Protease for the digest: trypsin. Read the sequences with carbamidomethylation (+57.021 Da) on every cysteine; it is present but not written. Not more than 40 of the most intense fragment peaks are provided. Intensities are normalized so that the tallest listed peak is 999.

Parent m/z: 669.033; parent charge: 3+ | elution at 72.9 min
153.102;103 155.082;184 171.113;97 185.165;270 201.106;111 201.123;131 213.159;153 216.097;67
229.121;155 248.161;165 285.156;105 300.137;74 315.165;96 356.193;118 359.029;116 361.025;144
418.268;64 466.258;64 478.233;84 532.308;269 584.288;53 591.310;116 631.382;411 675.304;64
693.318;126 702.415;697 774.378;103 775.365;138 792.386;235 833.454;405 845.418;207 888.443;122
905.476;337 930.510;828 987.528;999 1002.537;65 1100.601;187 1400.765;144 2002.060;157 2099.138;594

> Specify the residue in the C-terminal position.
Lysine, K.

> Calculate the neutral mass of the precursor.
Mass (neutral) 2004.077 Da, computed as (m/z − 1.00728) × 3.

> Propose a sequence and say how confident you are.
IVSQYSNLLGPMAVNAVTK [near certain, 99%]

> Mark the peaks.
| m/z | ion |
|---|---|
| 155.08 | internal GP |
| 171.11 | internal LG |
| 185.17 | a2 |
| 201.12 | y4-NH3++ |
| 213.16 | b2 |
| 216.10 | internal SQ |
| 248.16 | y2 |
| 285.16 | internal AVN |
| 300.14 | internal PMA |
| 315.17 | internal VSQ |
| 356.19 | internal AVNA |
| 418.27 | y4 |
| 532.31 | y5 |
| 584.29 | internal PMAVNA |
| 591.31 | b5 |
| 631.38 | y6 |
| 702.42 | y7 |
| 774.38 | b7-H2O |
| 775.37 | b7-NH3 |
| 792.39 | b7 |
| 833.45 | y8 |
| 888.44 | b8-NH3 |
| 905.48 | b8 |
| 930.51 | y9 |
| 987.53 | y10 |
| 1100.60 | y11 |

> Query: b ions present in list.
b2, b5, b7 and b8.

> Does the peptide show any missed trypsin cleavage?
Missed sites: 0.

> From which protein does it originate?
T-complex protein 1 subunit delta (SMACR_00605, A0A8S8ZHD3), residues 167 to 185.

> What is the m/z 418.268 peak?
m/z 418.268 is assigned as y4, that is, the last 4 residues (AVTK), charge 1+.